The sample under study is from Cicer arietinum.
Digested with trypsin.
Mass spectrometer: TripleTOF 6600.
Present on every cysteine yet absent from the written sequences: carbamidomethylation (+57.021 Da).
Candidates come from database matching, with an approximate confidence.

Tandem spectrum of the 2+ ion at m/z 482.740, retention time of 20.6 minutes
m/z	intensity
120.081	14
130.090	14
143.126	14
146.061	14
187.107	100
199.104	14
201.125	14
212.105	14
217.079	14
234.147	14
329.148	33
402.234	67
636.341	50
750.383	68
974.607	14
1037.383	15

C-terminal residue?
Lysine, K.

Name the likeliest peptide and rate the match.
DVNFSAPSK, 95%

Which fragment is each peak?
y2 (234.147) | y4 (402.234) | y6 (636.341) | y7 (750.383) | b3 (329.148) | a2 (187.107) | immonium F (120.081)

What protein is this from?
Myosin-9 isoform X1 (LOC101513296, A0A3Q7YFX4), residues 1294 to 1302.

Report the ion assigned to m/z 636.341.
The peak at m/z 636.341 is assigned to y6, which represents the last 6 residues (FSAPSK), charge 1+.

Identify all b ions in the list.
b3.

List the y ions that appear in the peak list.
y2, y4, y6 and y7.